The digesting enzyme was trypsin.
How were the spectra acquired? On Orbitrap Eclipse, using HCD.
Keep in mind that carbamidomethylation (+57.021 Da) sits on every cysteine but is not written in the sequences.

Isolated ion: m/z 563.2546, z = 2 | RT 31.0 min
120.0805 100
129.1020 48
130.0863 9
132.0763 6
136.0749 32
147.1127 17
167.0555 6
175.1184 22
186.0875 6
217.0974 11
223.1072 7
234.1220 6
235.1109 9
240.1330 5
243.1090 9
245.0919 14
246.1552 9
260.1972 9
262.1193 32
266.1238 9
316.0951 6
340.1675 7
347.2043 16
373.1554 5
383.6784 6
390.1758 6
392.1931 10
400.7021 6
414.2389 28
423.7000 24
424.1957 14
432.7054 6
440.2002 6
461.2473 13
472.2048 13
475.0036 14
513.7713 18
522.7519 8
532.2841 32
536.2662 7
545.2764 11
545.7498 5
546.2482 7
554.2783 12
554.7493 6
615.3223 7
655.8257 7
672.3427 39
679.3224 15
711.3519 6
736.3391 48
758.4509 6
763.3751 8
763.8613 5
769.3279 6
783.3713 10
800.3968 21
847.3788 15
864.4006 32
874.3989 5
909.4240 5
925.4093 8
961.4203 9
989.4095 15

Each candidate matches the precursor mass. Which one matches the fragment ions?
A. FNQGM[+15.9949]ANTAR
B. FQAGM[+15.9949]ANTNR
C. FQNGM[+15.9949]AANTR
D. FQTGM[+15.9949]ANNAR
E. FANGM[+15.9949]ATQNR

Choice A (FNQGM[+15.9949]ANTAR). Count the b and y ions that match: 12 for A, 2 for B, 7 for C, 3 for D and 3 for E.

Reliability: very strong
Matched peaks:
Imm-F	120.0805
y1	175.1184
internal QG	186.0875
a2	234.1220
internal NQ	243.1090
b2-NH3	245.0919
y2	246.1552
b2	262.1193
y6++	340.1675
y3	347.2043
b3-NH3	373.1554
b3	390.1758
y8-CH4SO++	400.7021
y8-H2O++	423.7000
y8-NH3++	424.1957
y8++	432.7054
y4	461.2473
y5	532.2841
precursor-NH3++	554.7493
y6-CH4SO	615.3223
y7-CH4SO	672.3427
y6	679.3224
y7	736.3391
y8-CH4SO	800.3968
y8-NH3	847.3788
y8	864.4006
y9-NH3	961.4203